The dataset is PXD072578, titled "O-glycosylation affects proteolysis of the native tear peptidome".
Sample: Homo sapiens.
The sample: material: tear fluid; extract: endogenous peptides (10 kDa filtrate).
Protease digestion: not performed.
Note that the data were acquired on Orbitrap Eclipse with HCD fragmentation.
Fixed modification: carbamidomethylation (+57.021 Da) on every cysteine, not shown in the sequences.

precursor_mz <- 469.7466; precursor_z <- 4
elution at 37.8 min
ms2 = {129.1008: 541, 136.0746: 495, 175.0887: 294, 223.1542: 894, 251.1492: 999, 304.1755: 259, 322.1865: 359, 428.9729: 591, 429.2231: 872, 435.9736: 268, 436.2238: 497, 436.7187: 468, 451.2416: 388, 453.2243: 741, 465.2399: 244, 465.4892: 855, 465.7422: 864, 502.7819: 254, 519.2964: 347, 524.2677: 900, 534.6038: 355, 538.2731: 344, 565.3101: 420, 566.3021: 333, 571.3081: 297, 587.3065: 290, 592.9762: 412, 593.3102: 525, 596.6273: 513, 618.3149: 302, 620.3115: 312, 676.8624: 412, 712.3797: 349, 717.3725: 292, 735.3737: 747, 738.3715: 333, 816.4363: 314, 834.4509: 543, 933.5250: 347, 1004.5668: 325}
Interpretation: HLAMAPNHAVVSRMDKV
Probability correct: 99%
Molecular formula: C80H134N26O22S2 | Theoretical neutral mass: 1874.9607 Da | Precursor mass error: -1.8 ppm | Explained intensity: 55% | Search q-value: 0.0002 | Protein match: Lactotransferrin (LTF, P02788) | Protein positions: 609-625 | Species: Homo sapiens
Ion assignments: 834.45 is y7 | 933.53 is y8 | 1004.57 is y9 | 502.78 is y9^2 | 676.86 is y12^2 | 712.38 is y13^2 | 251.15 is b2 | 322.19 is b3 | 453.22 is b4 | 524.27 is b5 | 735.37 is b7 | 436.72 is b8^2 | 571.31 is b11^2 | 717.37 is y6-H2O | 816.44 is y7-H2O | 304.18 is b3-H2O | 223.15 is a2 | 465.24 is precursor-H2O^4 | 465.49 is precursor-NH3^4 | 465.74 is precursor-NH3^4 13C